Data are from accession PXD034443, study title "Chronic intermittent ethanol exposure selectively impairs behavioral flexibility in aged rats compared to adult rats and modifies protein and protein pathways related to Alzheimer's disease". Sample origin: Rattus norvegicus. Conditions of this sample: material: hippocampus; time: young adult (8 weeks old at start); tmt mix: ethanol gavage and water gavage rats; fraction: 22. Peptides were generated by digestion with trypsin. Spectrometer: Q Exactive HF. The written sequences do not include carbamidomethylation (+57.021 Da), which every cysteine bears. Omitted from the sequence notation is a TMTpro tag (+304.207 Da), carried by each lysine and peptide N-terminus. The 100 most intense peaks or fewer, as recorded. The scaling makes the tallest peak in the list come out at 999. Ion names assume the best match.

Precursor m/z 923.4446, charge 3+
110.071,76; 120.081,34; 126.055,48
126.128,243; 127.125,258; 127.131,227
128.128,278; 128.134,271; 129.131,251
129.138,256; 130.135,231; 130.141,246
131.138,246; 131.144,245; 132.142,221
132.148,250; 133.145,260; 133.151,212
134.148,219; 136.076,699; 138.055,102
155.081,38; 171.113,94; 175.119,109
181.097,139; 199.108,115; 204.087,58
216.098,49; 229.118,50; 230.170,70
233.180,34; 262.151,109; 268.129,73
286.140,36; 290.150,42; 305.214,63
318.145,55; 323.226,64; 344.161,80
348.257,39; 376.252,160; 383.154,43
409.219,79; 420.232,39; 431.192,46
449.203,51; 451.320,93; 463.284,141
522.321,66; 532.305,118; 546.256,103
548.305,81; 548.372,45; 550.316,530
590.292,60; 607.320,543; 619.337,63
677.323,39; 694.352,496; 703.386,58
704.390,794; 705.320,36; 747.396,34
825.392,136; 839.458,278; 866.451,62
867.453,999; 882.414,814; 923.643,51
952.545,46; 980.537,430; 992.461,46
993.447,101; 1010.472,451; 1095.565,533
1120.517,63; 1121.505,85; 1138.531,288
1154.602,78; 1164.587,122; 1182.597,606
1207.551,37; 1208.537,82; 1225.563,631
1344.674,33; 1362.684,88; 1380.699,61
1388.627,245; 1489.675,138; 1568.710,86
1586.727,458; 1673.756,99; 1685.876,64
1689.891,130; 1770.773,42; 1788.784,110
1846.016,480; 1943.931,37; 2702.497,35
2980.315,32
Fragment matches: F immonium at 120.081 | reporter ion at 126.128 | reporter ion at 127.125 | reporter ion at 127.131 | reporter ion at 128.128 | reporter ion at 128.134 | reporter ion at 129.131 | reporter ion at 129.138 | reporter ion at 130.135 | reporter ion at 130.141 | reporter ion at 131.138 | reporter ion at 131.144 | reporter ion at 132.142 | reporter ion at 132.148 | reporter ion at 133.145 | reporter ion at 133.151 | reporter ion at 134.148 | Y immonium at 136.076 | int(PG) at 155.081 | int(PT-CO) at 171.113 | y1 at 175.119 | int(PT-H2O) at 181.097 | int(PT) at 199.108 | int(SQ) at 216.098 | int(ID) at 229.118 | y2 at 262.151 | int(SPT-H2O) at 268.129 | int(SPT) at 286.140 | cleaved tag at 305.214 | int(PGY) at 318.145 | a1 at 348.257 | b1 at 376.252 | y3 at 409.219 | int(GYID) at 449.203 | b2 at 463.284 | a3 at 522.321 | b3-H2O at 532.305 | int(PGYID) at 546.256 | b3 at 550.316 | y5-NH3 at 590.292 | y5 at 607.320 | y6-NH3 at 677.323 | y6 at 694.352 | b5 at 704.390 | int(PTYSQQ) at 705.320 | y7 at 825.392 | a6 at 839.458 | b6 at 867.453 | y8 at 882.414 | a7 at 952.545 | b7 at 980.537 | y9-H2O at 992.461 | y9-NH3 at 993.447 | y9 at 1010.472 | b8 at 1095.565 | y10-H2O at 1120.517 | y10-NH3 at 1121.505 | y10 at 1138.531 | a9 at 1154.602 | b9-H2O at 1164.587 | b9 at 1182.597 | y11-H2O at 1207.551 | y11-NH3 at 1208.537 | y11 at 1225.563 | b11-H2O at 1362.684 | b11 at 1380.699 | y12 at 1388.627 | y13 at 1489.675 | y14-H2O at 1568.710 | y14 at 1586.727 | y15 at 1673.756 | y16-H2O at 1770.773 | y16 at 1788.784 | b16 at 1943.931
Proposed peptide: ASSPGYIDSPTYSQQGMSPTFSR
Confidence: high, 99%
Molecular formula: C114[13C]7H183N29[15N]2O41S | Matched intensity: 89% | Backbone bonds with an ion: 20 of 22 | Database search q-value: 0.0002 | Precursor neutral mass: 2767.312 Da